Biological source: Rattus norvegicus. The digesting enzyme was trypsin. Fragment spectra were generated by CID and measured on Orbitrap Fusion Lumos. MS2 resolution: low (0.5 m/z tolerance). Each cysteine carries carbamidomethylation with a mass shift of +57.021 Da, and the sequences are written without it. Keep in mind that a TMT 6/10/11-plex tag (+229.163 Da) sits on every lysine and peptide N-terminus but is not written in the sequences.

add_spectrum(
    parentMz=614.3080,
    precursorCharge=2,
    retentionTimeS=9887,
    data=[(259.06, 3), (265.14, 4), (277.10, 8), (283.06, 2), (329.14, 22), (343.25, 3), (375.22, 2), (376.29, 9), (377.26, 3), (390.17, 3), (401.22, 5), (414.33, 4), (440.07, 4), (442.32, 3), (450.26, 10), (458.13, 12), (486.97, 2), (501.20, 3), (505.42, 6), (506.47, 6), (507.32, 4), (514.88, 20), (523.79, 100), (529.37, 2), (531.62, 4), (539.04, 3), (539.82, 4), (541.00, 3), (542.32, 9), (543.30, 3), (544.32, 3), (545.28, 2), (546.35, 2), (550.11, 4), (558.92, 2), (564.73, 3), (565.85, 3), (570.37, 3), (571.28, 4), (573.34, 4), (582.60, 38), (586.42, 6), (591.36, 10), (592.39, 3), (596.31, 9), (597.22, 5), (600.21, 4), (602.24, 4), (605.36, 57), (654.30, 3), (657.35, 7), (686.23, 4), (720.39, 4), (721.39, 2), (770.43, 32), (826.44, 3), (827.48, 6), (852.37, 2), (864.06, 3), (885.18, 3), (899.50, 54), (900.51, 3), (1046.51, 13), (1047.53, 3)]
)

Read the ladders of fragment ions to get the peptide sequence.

A neutral mass of 1226.601 Da follows from the precursor at m/z 614.3080 with charge 2+.

y series, C-terminal end first, starting from the mass of water plus a proton (19.018):
y2 329.14: +310.12 = a gap, perhaps F + Y, or M(+15.99) + Y
y3 458.13: +128.99 = E
y4 571.28: +113.15 = L/I
y5 686.23: +114.95 = D
The gap from the last y ion to the whole peptide (MH+) is 541.38, which corresponds to tentatively R + R, after taking off the terminal +229.16

We read the b series from the N-terminus, starting from a proton (1.007):
b1 343.25: +342.24 = L/I with the terminal +229.16
b2 414.33: +71.08 = A
b3 542.32: +127.99 = Q
b4 657.35: +115.03 = D
b5 770.43: +113.08 = L/I
b6 899.50: +129.07 = E
b7 1046.51: +147.01 = tentatively F, or M(+15.99)
Last b ion to whole peptide (MH+, less water): 163.09 = Y

Together the steps give LAQDLE<gap 147.01>Y, with each open stretch written as its mass. L = Leu or Ile.

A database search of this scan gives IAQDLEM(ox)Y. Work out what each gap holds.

147.01 Da is M(ox), whose residues add up to 147.035.
Calculated mass 1226.606 Da; observed 1226.601 Da.

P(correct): 0.99
Fragment annotation: 329.14 y2 | 343.25 b1 | 414.33 b2 | 458.13 y3 | 542.32 b3 | 543.30 b3 isotope | 571.28 y4 | 605.36 p-18^2+ | 657.35 b4 | 686.23 y5 | 770.43 b5 | 899.50 b6 | 900.51 b6 isotope | 1046.51 b7 | 1047.53 b7 isotope